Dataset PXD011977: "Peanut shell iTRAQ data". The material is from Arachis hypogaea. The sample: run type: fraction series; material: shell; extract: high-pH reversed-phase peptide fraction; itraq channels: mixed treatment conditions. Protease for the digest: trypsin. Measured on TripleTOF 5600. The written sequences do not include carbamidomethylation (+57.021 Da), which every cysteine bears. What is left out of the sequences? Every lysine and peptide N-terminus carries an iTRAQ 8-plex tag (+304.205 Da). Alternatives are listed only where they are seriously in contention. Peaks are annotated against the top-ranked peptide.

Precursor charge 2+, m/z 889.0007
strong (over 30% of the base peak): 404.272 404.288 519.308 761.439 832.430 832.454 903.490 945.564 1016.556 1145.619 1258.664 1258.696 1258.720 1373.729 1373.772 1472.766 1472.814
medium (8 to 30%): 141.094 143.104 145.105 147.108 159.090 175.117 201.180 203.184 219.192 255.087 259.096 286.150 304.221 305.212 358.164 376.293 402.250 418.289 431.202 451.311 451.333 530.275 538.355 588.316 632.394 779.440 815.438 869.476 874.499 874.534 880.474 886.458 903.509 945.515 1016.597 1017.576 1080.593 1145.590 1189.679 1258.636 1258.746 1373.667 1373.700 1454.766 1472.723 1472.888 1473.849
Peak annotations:
* 159.090 = imm(W)
* 175.117 = y1
* 286.150 = y2-17
* 305.212 = intact tag
* 358.164 = internal-DIE
* 376.293 = a1
* 402.250 = y3
* 404.288 = b1
* 519.308 = b2
* 588.316 = y4
* 632.394 = b3
* 761.439 = b4
* 815.438 = y6-17
* 832.454 = y6
* 874.534 = b5
* 880.474 = prec-17^2
* 886.458 = y7-17
* 903.490 = y7
* 945.564 = b6
* 1016.556 = y8
* 1145.619 = y9
* 1189.679 = b8
* 1258.696 = y10
* 1373.729 = y11
Peptide candidates: {"VDIELAPFWVQR": "99%"}
Modified residues: only the fixed ones; Formula: C77[13C]7H129N20[15N]O21; Calculated mass: 1775.9877 Da; Backbone bonds with an ion: 9 of 11; Source protein: Probable glucan 1,3-alpha-glucosidase (Ahy_B08g089200, A0A444XX03); Residues: 891-902; Taxon: Arachis hypogaea